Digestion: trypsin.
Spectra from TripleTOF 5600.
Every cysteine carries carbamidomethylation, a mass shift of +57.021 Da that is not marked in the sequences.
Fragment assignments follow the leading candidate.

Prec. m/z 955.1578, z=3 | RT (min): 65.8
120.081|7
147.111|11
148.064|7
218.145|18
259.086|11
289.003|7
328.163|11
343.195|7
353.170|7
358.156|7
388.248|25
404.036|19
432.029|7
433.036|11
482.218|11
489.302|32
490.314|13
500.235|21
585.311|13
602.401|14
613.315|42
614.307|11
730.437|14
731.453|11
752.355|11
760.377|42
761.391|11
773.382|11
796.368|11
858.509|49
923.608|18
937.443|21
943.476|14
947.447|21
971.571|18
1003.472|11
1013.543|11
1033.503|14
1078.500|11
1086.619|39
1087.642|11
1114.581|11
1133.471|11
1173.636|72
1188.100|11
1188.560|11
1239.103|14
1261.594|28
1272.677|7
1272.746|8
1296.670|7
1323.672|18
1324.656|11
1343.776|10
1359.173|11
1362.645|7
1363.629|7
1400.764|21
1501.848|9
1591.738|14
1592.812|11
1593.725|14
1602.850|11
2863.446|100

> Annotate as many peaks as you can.
mz,ion
147.111,y(1) +K
489.302,y(5)
730.437,y(7) +QI
858.509,y(8) +Q
971.571,y(9) +L
1086.619,y(10) +D
1173.636,y(11) +S
1343.776,y(13) +AV
1400.764,y(14) +G
1501.848,y(15) +T
1602.850,y(16) +T
1296.670,y(25) 2+
500.235,b(5)
613.315,b(6) +I
760.377,b(7) +F
1033.503,b(10) +GES
1261.594,b(12) +EV
1362.645,b(13) +T
1591.738,b(16) +TGA
482.218,b(5)-H2O
2863.446,precursor
343.195,int(QIT)
120.081,imm(F)

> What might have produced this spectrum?
- AAEEVIFGESEVTTGAVSDLQQITGLAK (0.99)